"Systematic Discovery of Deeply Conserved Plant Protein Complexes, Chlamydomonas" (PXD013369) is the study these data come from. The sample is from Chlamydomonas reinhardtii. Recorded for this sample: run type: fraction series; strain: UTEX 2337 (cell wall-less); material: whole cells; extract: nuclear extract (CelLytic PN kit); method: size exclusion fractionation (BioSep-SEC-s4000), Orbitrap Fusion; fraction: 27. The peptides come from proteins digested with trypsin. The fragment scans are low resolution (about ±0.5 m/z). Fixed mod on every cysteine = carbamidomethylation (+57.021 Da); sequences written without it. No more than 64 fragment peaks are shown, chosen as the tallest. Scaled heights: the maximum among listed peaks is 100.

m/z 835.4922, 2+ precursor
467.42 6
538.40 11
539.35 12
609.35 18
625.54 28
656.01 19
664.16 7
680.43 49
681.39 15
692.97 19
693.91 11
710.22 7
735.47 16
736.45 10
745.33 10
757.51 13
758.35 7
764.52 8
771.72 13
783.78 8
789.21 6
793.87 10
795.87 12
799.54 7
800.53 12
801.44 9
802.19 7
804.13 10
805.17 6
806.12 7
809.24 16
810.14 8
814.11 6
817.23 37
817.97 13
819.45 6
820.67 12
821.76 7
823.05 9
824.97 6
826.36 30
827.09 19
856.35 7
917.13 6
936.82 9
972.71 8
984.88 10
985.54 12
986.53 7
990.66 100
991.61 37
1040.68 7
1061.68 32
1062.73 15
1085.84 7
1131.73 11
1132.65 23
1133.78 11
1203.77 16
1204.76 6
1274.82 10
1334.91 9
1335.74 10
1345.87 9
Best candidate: KPVAAAAAPSAPVPVAPR
Reliability: 99%
Also possible: none close
Modifications: none
Precursor mass error: +1.4 ppm
Bond coverage: 9 of 17
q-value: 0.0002
Taxon: Chlamydomonas reinhardtii
Residues the ladder does not order: P2-V3, P9-A11, P12-V13, P14-R18
Labelled peaks: 539.35 = y5, 735.47 = y7, 990.66 = y10, 1061.68 = y11, 1132.65 = y12, 1203.77 = y13, 1274.82 = y14, 1345.87 = y15, 771.72 = y17²⁺, 467.42 = b5, 538.40 = b6, 609.35 = b7, 680.43 = b8, 1131.73 = b13, 826.36 = precursor-H2O²⁺, 681.39 = b8 isotope, 736.45 = y7 isotope, 991.61 = y10 isotope, 1062.73 = y11 isotope, 1133.78 = y12 isotope, 1204.76 = y13 isotope